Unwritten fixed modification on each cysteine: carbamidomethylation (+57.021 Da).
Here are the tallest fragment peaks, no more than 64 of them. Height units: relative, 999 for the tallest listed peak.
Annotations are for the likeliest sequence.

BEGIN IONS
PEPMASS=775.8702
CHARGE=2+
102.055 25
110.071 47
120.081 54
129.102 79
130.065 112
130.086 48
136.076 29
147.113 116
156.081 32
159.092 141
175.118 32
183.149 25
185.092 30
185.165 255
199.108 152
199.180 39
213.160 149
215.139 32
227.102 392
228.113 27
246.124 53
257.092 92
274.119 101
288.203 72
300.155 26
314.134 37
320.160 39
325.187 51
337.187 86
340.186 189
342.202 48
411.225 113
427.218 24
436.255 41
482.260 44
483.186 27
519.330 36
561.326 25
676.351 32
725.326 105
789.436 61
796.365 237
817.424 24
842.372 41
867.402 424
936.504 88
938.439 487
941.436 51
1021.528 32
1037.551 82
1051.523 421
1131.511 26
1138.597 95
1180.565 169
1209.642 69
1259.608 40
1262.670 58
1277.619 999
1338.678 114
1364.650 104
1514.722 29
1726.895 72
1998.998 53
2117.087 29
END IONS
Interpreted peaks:
| m/z | ion |
|---|---|
| 102.055 | immonium E |
| 129.102 | y1-H2O |
| 130.086 | y1-NH3 |
| 147.113 | y1 |
| 159.092 | immonium W |
| 185.092 | int SP |
| 199.108 | int PE-CO |
| 227.102 | int PE |
| 246.124 | a2 |
| 274.119 | b2 |
| 314.134 | int SPE |
| 320.160 | y2-NH3 |
| 337.187 | y2 |
| 340.186 | int PEL |
| 411.225 | int PELA |
| 427.218 | int SPEL |
| 436.255 | y3 |
| 482.260 | int PELAA |
| 725.326 | y5 |
| 796.365 | y6 |
| 867.402 | y7 |
| 938.439 | y8 |
| 1051.523 | y9 |
| 1180.565 | y10 |
| 1259.608 | y11-H2O |
| 1277.619 | y11 |
| 1364.650 | y12 |
Ranked matches:
#1 WSPELAAACEVW[+3.9949]K (90%)
Mods: oxidation to kynurenine on W12
Molecular formula: C70H103N17O21S
Calculated monoisotopic mass: 1549.7235 Da
Precursor mass error: +1.5 ppm
Backbone bonds with an ion: 11 of 12
Order taken from the database: C9-E10

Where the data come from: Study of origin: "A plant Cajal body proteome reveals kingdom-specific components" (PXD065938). The origin of the sample is Nicotiana benthamiana. Sample details: material: leaf nuclear fractions and isolated Cajal bodies; extract: fluorescence-activated sorted nuclei and particles, crosslink reversed; method: label-free, Orbitrap Exploris 480, top20 HCD; pooled peak list. Protease used: trypsin. Fragment peaks have been charge-reduced to 1+ wherever their charge could be determined.